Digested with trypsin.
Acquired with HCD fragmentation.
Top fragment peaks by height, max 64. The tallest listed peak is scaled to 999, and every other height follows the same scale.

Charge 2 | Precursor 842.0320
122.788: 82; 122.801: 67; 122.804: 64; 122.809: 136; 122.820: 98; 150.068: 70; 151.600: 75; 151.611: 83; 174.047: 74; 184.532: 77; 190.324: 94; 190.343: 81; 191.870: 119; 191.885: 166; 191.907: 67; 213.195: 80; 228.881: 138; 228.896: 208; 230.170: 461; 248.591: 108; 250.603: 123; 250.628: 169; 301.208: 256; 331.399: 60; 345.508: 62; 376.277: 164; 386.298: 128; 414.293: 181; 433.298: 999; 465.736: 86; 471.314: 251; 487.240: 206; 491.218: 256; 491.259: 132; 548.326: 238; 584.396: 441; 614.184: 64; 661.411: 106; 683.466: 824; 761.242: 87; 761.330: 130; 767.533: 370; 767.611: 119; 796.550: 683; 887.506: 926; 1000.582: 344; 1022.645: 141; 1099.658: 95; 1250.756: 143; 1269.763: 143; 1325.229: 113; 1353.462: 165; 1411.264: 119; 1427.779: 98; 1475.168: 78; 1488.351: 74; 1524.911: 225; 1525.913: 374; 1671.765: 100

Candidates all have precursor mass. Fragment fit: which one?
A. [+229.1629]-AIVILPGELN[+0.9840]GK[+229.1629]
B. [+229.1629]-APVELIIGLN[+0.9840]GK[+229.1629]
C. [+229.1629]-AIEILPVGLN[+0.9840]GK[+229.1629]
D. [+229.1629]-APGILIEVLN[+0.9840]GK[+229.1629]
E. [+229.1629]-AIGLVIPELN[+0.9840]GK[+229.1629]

E, i.e. [+229.1629]-AIGLVIPELN[+0.9840]GK[+229.1629]. Series b and y, matched ions: 9 for A, 7 for B, 9 for C, 7 for D and 16 for E.

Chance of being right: 99%
Fragment assignments: 230.170 = cleaved tag, 301.208 = b1, 376.277 = y1, 386.298 = a2, 414.293 = b2, 433.298 = y2, 471.314 = b3, 548.326 = y3, 584.396 = b4, 661.411 = y4, 683.466 = b5, 796.550 = b6, 887.506 = y6, 1000.582 = y7, 1022.645 = b8, 1099.658 = y8, 1250.756 = b10, 1269.763 = y10